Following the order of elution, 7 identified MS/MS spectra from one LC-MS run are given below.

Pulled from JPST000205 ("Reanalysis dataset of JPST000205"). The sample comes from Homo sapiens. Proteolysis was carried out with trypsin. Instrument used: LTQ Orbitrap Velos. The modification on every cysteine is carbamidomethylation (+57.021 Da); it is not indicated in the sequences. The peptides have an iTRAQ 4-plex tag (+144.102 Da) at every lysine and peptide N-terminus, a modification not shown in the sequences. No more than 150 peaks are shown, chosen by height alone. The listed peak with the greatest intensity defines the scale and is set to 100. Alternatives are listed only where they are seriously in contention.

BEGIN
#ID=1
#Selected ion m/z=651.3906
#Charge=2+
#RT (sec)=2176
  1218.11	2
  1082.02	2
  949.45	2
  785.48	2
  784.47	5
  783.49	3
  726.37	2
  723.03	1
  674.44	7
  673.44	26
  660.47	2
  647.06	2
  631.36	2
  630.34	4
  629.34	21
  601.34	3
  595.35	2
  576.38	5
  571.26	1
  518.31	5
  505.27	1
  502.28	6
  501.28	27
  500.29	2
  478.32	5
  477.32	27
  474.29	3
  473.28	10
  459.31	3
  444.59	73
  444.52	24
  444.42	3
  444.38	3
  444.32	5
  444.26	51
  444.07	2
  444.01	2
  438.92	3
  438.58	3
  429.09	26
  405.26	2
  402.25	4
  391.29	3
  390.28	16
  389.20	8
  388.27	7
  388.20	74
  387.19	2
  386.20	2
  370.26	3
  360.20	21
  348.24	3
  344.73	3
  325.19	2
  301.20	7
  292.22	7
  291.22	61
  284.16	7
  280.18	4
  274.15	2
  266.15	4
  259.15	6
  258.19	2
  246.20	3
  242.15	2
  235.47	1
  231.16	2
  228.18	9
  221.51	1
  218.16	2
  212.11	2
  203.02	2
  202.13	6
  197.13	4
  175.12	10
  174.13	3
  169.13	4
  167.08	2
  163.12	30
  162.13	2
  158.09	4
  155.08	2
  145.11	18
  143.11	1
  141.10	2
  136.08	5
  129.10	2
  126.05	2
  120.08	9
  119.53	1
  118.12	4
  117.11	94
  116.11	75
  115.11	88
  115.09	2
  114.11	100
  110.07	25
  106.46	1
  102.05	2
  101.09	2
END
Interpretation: GGEIQPVSVK (90%)
Modifications: only the fixed ones
Chemical formula: C52[13C]6H100N14[15N]2O17
Matched peaks:
| m/z | ion |
|---|---|
| 114.11 | tag reporter |
| 117.11 | tag reporter |
| 115.11 | tag reporter |
| 116.11 | tag reporter |
| 388.20 | b3 |
| 291.22 | y1 |
| 477.32 | y3 |
| 501.28 | b4 |
| 673.44 | y5 |
| 360.20 | a3 |
| 629.34 | b5 |
| 145.11 | whole tag |
| 390.28 | y2 |
| 473.28 | a4 |
| 389.20 | b3 13C |
| 292.22 | y1 13C |
| 284.16 | internal PVS |
| 674.44 | y5 13C |
| 202.13 | b1 |
| 259.15 | b2 |
| 502.28 | b4 13C |
| 576.38 | y4 |
| 784.47 | y6-NH3 |
| 478.32 | y3 13C |
| 630.34 | b5 13C |
| 169.13 | internal PV-CO |
| 266.15 | internal PVS-H2O |
| 197.13 | internal PV |
| 118.12 | tag reporter 13C |
| 783.49 | y6-H2O |
| 601.34 | a5 |
| 459.31 | y3-H2O |
| 474.29 | a4 13C |
| 391.29 | y2 13C |
| 231.16 | a2 |
| 102.05 | Imm-E |
| 785.48 | y6-NH3 13C |

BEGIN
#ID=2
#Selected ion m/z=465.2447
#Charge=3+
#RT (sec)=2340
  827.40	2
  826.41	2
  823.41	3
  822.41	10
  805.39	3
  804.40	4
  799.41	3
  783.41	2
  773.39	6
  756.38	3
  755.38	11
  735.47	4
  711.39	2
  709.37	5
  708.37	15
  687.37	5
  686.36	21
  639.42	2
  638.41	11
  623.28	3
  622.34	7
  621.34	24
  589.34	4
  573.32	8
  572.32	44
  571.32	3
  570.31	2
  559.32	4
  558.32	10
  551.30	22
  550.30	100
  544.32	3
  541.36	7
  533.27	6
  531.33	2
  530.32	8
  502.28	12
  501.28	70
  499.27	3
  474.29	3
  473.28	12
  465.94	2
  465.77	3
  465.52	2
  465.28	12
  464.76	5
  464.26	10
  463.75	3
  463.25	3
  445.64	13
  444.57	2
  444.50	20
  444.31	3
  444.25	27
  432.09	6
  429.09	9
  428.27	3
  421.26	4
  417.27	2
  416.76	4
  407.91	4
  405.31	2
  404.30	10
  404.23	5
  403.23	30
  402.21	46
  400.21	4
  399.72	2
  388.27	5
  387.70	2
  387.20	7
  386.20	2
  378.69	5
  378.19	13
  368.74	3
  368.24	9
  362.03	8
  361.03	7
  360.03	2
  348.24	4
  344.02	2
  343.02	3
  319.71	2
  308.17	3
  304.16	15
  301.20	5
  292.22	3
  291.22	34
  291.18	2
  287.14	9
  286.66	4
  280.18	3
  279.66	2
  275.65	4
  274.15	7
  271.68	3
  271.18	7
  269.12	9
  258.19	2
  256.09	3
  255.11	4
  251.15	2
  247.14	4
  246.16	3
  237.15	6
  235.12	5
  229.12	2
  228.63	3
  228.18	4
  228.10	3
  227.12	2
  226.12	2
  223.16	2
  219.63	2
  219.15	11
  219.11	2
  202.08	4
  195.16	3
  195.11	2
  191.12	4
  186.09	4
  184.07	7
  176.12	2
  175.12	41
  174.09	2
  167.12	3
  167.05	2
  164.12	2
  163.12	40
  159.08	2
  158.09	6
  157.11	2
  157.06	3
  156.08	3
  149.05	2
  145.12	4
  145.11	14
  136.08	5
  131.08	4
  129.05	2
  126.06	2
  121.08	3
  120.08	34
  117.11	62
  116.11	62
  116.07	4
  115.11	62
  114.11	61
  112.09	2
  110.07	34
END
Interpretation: EQVANSAFVER (99%)
Modifications: only the fixed ones
Chemical formula: C57[13C]3H96N17[15N]O20
Matched peaks:
| m/z | ion |
|---|---|
| 550.30 | y4 |
| 501.28 | b3 |
| 117.11 | tag reporter |
| 116.11 | tag reporter |
| 115.11 | tag reporter |
| 114.11 | tag reporter |
| 402.21 | b2 |
| 572.32 | b4 |
| 175.12 | y1 |
| 120.08 | Imm-F |
| 403.23 | y3 |
| 621.34 | y5 |
| 551.30 | y4 13C |
| 686.36 | b5 |
| 708.37 | y6 |
| 304.16 | y2 |
| 145.11 | whole tag |
| 473.28 | a3 |
| 502.28 | b3 13C |
| 755.38 | b6-H2O |
| 219.15 | internal FV-CO |
| 822.41 | y7 |
| 287.14 | y2-NH3 |
| 573.32 | b4 13C |
| 274.15 | b1 |
| 622.34 | y5 13C |
| 184.07 | internal NS-H2O |
| 533.27 | y4-NH3 |
| 773.39 | b6 |
| 158.09 | y1-NH3 |
| 709.37 | y6 13C |
| 687.37 | b5 13C |
| 404.23 | y3 13C |
| 186.09 | internal AN |
| 191.12 | internal AF-CO |
| 202.08 | internal NS |
| 247.14 | internal FV |
| 275.65 | y4++ |
| 131.08 | internal SA-CO |
| 804.40 | y7-H2O |
| 756.38 | b6-H2O 13C |
| 823.41 | y7 13C |
| 246.16 | a1 |
| 544.32 | a4 |
| 805.39 | y7-NH3 |
| 474.29 | a3 13C |
| 121.08 | Imm-F 13C |
| 229.12 | internal VE |
| 157.11 | y1-H2O |
| 386.20 | y3-NH3 |
| 826.41 | b7-H2O |
| 219.11 | internal AF |
| 112.09 | Imm-R-NH3 |
| 176.12 | y1 13C |
| 174.09 | internal NS-CO |
| 159.08 | internal SA |
| 827.40 | b7-NH3 |
Probably mixed in: YLHPPPHLK (3+), giving y1 291.22, y2 404.30, b2 421.26, y3 541.36, b3 558.32, y4 638.41, y5 735.47

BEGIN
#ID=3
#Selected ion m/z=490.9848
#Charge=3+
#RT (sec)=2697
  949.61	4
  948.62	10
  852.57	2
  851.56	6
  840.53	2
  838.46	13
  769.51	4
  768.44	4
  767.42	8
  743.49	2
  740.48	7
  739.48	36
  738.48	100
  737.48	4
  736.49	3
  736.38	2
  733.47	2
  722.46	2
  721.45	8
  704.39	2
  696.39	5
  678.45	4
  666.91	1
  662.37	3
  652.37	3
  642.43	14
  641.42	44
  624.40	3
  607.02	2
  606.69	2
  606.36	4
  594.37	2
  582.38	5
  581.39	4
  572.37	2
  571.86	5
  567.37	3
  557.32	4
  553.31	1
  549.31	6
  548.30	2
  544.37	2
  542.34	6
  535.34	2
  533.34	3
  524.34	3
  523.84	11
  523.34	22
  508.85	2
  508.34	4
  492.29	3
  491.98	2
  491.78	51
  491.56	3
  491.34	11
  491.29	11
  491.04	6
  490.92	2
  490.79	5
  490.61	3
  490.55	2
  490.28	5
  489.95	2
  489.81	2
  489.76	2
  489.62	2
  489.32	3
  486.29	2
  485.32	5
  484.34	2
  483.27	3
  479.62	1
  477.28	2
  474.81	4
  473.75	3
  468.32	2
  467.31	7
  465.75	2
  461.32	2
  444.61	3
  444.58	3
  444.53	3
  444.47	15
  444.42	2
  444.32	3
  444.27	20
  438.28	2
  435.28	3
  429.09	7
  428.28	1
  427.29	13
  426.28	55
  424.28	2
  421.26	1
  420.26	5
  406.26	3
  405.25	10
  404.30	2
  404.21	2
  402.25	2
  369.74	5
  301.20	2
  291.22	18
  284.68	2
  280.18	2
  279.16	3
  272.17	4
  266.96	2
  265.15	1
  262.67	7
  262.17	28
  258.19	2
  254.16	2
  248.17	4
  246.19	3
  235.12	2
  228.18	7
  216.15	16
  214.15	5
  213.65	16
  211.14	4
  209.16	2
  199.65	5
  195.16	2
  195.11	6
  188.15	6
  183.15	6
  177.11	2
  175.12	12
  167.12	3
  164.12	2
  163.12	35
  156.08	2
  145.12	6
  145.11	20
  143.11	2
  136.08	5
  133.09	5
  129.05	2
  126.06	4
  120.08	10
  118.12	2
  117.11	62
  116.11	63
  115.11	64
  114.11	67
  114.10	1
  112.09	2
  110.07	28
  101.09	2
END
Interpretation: AIPPPLPPKPR (99%)
Modifications: only the fixed ones
Chemical formula: C65[13C]6H119N17[15N]2O14
Matched peaks:
| m/z | ion |
|---|---|
| 738.48 | y5 |
| 114.11 | tag reporter |
| 115.11 | tag reporter |
| 116.11 | tag reporter |
| 117.11 | tag reporter |
| 426.28 | b3 |
| 641.42 | y4 |
| 739.48 | y5 13C |
| 523.34 | b4 |
| 145.11 | whole tag |
| 216.15 | b1 |
| 642.43 | y4 13C |
| 427.29 | b3 13C |
| 175.12 | y1 |
| 405.25 | internal IPPP |
| 948.62 | y7 |
| 721.45 | y5-NH3 |
| 740.48 | y5 13C2 |
| 467.31 | internal PPK |
| 188.15 | a1 |
| 195.11 | internal PP |
| 851.56 | y6 |
| 183.15 | internal IP-CO |
| 571.86 | y9++ |
| 369.74 | y5++ |
| 272.17 | y2 |
| 474.81 | y7++ |
| 949.61 | y7 13C |
| 211.14 | internal IP |
| 524.34 | b4 13C |
| 624.40 | y4-NH3 |
| 167.12 | internal PP-CO |
| 406.26 | internal IPPP 13C |
| 722.46 | y5-NH3 13C |
| 852.57 | y6 13C |
| 254.16 | y2-H2O |
| 112.09 | Imm-R-NH3 |
| 733.47 | b6 |
| 468.32 | internal PPK 13C |
| 118.12 | tag reporter 13C |
| 544.37 | y3 |
| 572.37 | y9++ 13C |

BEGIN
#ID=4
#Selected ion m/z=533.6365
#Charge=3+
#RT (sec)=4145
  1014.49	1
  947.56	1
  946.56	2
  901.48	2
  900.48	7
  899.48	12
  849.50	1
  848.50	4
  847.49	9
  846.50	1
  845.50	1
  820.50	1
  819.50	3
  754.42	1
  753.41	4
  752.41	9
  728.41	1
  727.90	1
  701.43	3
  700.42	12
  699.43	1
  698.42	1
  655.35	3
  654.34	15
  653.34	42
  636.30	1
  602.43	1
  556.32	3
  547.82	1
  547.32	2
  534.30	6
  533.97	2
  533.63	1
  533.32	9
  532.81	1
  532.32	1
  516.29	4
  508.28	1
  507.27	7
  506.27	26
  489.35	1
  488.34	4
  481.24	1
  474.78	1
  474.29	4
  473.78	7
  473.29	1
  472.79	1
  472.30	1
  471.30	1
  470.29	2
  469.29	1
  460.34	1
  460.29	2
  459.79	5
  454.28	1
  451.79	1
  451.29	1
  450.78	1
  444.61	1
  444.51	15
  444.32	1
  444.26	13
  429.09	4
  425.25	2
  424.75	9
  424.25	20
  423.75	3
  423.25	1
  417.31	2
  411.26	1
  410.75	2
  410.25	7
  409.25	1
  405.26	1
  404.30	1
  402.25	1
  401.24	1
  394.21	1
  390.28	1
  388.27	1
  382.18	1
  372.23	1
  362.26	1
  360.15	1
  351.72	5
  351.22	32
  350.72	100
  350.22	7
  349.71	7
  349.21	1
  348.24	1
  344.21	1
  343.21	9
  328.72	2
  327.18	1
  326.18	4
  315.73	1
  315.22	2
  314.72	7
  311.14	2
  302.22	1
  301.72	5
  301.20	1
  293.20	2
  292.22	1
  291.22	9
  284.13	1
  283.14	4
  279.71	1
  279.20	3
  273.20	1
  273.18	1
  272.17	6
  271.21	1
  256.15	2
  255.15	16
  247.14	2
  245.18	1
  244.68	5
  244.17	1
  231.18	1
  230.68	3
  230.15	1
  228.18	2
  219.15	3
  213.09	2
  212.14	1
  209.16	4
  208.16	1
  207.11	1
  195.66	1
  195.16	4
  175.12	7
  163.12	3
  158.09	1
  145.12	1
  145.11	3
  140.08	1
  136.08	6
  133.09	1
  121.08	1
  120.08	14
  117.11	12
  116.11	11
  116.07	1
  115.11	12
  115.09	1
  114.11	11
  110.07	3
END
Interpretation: KAPDFVFYAPR (99%)
Modifications: only the fixed ones
Chemical formula: C72[13C]6H115N17[15N]2O17
Matched peaks:
| m/z | ion |
|---|---|
| 350.72 | b4++ |
| 653.34 | y5 |
| 351.22 | b4++ 13C |
| 506.27 | y4 |
| 424.25 | b5++ |
| 255.15 | y2-NH3 |
| 654.34 | y5 13C |
| 120.08 | Imm-F |
| 117.11 | tag reporter |
| 899.48 | y7 |
| 115.11 | tag reporter |
| 700.42 | b4 |
| 116.11 | tag reporter |
| 114.11 | tag reporter |
| 752.41 | y6 |
| 424.75 | b5++ 13C |
| 343.21 | y3 |
| 847.49 | b5 |
| 175.12 | y1 |
| 473.78 | b6++ |
| 507.27 | y4 13C |
| 900.48 | y7 13C |
| 272.17 | y2 |
| 136.08 | Imm-Y |
| 351.72 | b4++ 13C2 |
| 244.68 | b2++ |
| 753.41 | y6 13C |
| 209.16 | b1++ |
| 283.14 | internal FY-CO |
| 488.34 | b2 |
| 848.50 | b5 13C |
| 474.29 | b6++ 13C |
| 326.18 | y3-NH3 |
| 701.43 | b4 13C |
| 219.15 | internal FV-CO |
| 819.50 | a5 |
| 655.35 | y5 13C2 |
| 145.11 | whole tag |
| 293.20 | b3++ |
| 311.14 | internal FY |
| 213.09 | internal PD |
| 247.14 | internal FV |
| 417.31 | b1 |
| 946.56 | b6 |
| 256.15 | y2-NH3 13C |
| 547.32 | b7++ |
| 425.25 | b5++ 13C2 |
| 901.48 | y7 13C2 |
| 533.97 | precursor+++ 13C |
| 344.21 | y3 13C |
| 158.09 | y1-NH3 |
| 533.63 | precursor+++ |
| 820.50 | a5 13C |
| 121.08 | Imm-F 13C |
| 474.78 | b6++ 13C2 |
| 284.13 | internal APD |
| 508.28 | y4 13C2 |
| 394.21 | internal FVF |
| 489.35 | b2 13C |
| 547.82 | b7++ 13C |
| 360.15 | internal PDF |
| 245.18 | b2++ 13C |
| 382.18 | internal FYA |
| 754.42 | y6 13C2 |
| 947.56 | b6 13C |
| 849.50 | b5 13C2 |
| 327.18 | y3-NH3 13C |
| 273.18 | y2 13C |
| 481.24 | internal VFYA |

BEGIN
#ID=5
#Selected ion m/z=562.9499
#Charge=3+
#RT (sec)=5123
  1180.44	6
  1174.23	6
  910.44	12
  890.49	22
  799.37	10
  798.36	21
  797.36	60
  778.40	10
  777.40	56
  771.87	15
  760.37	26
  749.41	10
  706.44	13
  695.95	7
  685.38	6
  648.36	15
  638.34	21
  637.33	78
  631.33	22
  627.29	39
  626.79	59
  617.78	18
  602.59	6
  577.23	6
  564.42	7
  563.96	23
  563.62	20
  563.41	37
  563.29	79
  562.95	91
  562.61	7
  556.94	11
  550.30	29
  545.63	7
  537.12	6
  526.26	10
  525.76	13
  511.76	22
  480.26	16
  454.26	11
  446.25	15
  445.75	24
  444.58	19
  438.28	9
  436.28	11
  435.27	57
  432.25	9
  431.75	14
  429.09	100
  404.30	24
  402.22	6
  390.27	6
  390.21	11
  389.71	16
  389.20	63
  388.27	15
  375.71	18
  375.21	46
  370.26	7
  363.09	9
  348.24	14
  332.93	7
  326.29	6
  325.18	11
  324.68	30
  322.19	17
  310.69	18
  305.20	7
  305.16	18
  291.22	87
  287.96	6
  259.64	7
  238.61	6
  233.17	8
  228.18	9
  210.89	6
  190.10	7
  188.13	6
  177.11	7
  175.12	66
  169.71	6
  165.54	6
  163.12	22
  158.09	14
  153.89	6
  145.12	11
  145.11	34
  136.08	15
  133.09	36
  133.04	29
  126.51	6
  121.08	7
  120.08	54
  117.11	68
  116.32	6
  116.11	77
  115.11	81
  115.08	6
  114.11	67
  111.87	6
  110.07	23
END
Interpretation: ARFEELCSDLFR (99%)
Modifications: only the fixed ones
Chemical formula: C71[13C]3H115N20[15N]O22S
Matched peaks:
| m/z | ion |
|---|---|
| 562.95 | precursor+++ |
| 115.11 | tag reporter |
| 563.29 | precursor+++ 13C |
| 637.33 | y5 |
| 116.11 | tag reporter |
| 117.11 | tag reporter |
| 114.11 | tag reporter |
| 175.12 | y1 |
| 389.20 | b5++ |
| 797.36 | y6 |
| 626.79 | b9++ |
| 435.27 | y3 |
| 777.40 | b5 |
| 120.08 | Imm-F |
| 627.29 | b9++ 13C |
| 145.11 | whole tag |
| 324.68 | b4++ |
| 550.30 | y4 |
| 133.04 | Imm-C(cam) |
| 760.37 | b5-NH3 |
| 445.75 | b6++ |
| 563.96 | precursor+++ 13C3 |
| 890.49 | b6 |
| 631.33 | b4-NH3 |
| 798.36 | y6 13C |
| 638.34 | y5 13C |
| 563.62 | precursor+++ 13C2 |
| 305.16 | y2-NH3 |
| 617.78 | b9-H2O++ |
| 322.19 | y2 |
| 389.71 | b5++ 13C |
| 446.25 | b6++ 13C |
| 648.36 | b4 |
| 158.09 | y1-NH3 |
| 525.76 | b7++ |
| 910.44 | y7 |
| 390.21 | b5++ 13C2 |
| 556.94 | precursor-H2O+++ |
| 325.18 | b4++ 13C |
| 436.28 | y3 13C |
| 799.37 | y6 13C2 |
| 778.40 | b5 13C |
| 526.26 | b7++ 13C |
| 749.41 | a5 |
| 363.09 | internal CSD |
| 121.08 | Imm-F 13C |

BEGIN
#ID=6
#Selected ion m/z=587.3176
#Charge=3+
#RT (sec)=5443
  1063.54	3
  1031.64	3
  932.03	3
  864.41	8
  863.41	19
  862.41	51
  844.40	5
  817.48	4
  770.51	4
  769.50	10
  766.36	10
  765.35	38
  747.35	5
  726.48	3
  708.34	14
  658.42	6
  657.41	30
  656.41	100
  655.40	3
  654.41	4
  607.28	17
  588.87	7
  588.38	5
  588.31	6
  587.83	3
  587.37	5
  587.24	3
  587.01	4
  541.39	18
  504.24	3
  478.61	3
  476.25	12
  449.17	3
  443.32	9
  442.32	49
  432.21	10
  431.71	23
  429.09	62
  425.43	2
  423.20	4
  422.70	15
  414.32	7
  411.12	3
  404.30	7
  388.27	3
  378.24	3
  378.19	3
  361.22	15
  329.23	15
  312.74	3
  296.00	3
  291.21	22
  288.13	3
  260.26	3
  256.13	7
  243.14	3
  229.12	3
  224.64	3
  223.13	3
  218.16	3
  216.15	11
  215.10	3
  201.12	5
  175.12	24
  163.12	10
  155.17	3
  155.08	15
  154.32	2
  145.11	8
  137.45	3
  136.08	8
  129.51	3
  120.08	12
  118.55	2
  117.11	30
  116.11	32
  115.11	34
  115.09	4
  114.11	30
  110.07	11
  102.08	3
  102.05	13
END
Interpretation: AILVDLEPGTMDSVR (99%)
Modifications: only the fixed ones
Chemical formula: C73[13C]3H130N19[15N]O25S
Matched peaks:
| m/z | ion |
|---|---|
| 656.41 | b5 |
| 862.41 | y8 |
| 442.32 | b3 |
| 765.35 | y7 |
| 115.11 | tag reporter |
| 116.11 | tag reporter |
| 114.11 | tag reporter |
| 657.41 | b5 13C |
| 117.11 | tag reporter |
| 175.12 | y1 |
| 431.71 | y8++ |
| 863.41 | y8 13C |
| 541.39 | b4 |
| 607.28 | y5 |
| 422.70 | y8-H2O++ |
| 155.08 | internal PG |
| 361.22 | y3 |
| 329.23 | b2 |
| 708.34 | y6 |
| 102.05 | Imm-E |
| 476.25 | y4 |
| 216.15 | b1 |
| 766.36 | y7 13C |
| 432.21 | y8++ 13C |
| 769.50 | b6 |
| 443.32 | b3 13C |
| 864.41 | y8 13C2 |
| 145.11 | whole tag |
| 414.32 | a3 |
| 256.13 | internal PGT |
| 658.42 | b5 13C2 |
| 844.40 | y8-H2O |
| 747.35 | y7-H2O |
| 201.12 | internal DL-CO |
| 423.20 | y8-H2O++ 13C |
| 770.51 | b6 13C |
| 243.14 | internal LE |
| 215.10 | internal VD |
| 229.12 | internal DL |

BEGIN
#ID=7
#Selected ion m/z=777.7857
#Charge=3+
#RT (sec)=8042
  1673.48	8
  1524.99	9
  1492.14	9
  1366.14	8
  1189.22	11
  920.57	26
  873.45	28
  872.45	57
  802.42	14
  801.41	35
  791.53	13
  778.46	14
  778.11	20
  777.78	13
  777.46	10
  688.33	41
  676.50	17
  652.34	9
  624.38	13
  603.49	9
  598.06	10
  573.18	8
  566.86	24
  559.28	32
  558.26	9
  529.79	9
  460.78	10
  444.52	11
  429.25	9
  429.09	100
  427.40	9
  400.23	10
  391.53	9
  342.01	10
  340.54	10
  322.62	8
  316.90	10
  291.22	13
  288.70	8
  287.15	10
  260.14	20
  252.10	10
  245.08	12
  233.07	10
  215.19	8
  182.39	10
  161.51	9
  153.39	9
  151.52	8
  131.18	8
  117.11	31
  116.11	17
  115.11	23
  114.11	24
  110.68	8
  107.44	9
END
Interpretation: DLADELALVDVIEDKLK (99%)
Modifications: only the fixed ones
Chemical formula: C96[13C]9H179N22[15N]3O33
Matched peaks:
| m/z | ion |
|---|---|
| 872.45 | b7 |
| 688.33 | b5 |
| 801.41 | b6 |
| 559.28 | b4 |
| 117.11 | tag reporter |
| 873.45 | b7 13C |
| 920.57 | y5 |
| 566.86 | y7++ |
| 114.11 | tag reporter |
| 115.11 | tag reporter |
| 778.11 | precursor+++ 13C |
| 260.14 | b1 |
| 676.50 | y3 |
| 116.11 | tag reporter |
| 802.42 | b6 13C |
| 778.46 | precursor+++ 13C2 |
| 777.78 | precursor+++ |
| 624.38 | y8++ |
| 291.22 | y1 |
| 791.53 | y4 |
| 245.08 | internal DE |